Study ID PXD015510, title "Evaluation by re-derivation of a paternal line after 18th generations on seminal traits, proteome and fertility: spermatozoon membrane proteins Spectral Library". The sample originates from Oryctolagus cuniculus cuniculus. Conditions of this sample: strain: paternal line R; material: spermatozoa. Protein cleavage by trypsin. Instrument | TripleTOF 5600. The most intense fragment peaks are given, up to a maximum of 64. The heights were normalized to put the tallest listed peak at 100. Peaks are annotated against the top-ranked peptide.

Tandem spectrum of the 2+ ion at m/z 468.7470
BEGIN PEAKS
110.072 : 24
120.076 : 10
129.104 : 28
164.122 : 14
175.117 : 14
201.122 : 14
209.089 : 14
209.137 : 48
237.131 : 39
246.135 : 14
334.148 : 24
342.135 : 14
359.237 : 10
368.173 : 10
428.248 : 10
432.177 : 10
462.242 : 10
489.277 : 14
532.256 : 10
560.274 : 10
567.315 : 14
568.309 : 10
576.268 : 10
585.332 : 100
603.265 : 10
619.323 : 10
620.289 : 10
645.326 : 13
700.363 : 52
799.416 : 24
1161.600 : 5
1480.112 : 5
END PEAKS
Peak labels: 175.117 is y1 +R | 359.237 is y3 +AL | 585.332 is y5 +PE | 700.363 is y6 +D | 799.416 is y7 +V | 237.131 is b2 +HV | 567.315 is y5-H2O | 568.309 is y5-NH3 | 334.148 is b3-H2O | 209.137 is a2 | 110.072 is imm. H
Suggested sequence: HVDPEALR
Certainty: 99%
Theoretical neutral mass: 935.4825 Da
Bond coverage: 5 of 7
Protein match: Myosis regulating glycosidase (MYORG, G1SMH3)
Neutral mass: 935.479 Da
Stretches of unproven order: P4-E5, A6-L7